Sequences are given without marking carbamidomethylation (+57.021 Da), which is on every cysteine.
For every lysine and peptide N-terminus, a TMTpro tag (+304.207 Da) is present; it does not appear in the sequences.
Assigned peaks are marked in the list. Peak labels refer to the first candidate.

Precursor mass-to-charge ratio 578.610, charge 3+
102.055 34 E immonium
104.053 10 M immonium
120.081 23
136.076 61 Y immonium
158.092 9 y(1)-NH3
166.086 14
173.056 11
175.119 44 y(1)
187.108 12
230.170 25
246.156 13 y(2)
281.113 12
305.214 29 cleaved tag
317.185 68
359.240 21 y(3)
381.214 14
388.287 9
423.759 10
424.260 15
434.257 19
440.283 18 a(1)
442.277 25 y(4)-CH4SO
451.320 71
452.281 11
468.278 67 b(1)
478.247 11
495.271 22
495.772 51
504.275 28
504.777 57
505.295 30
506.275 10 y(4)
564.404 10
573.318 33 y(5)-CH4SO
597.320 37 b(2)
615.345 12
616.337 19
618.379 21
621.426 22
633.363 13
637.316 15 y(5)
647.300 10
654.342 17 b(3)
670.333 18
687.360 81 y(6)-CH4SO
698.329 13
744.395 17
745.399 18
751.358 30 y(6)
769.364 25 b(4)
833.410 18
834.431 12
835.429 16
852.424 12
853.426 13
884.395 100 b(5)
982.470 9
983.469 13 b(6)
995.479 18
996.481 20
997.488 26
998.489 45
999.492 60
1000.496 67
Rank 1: YEGDDVNMM(ox)LAR, 90%; or YEGDDVNM(ox)MLAR, 5%
Molecular formula: C66[13C]7H117N17[15N]2O25S2 | Monoisotopic mass: 1732.8085 Da | Share of listed intensity explained: 41% | Bond coverage: 11 of 11 | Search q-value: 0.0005 | Neutral mass: 1732.808 Da

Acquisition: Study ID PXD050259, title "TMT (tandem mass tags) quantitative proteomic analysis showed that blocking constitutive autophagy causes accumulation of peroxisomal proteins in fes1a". Derived from Arabidopsis thaliana. The peptides come from proteins digested with trypsin. Acquisition details: instrument Q Exactive HF, fragmentation HCD.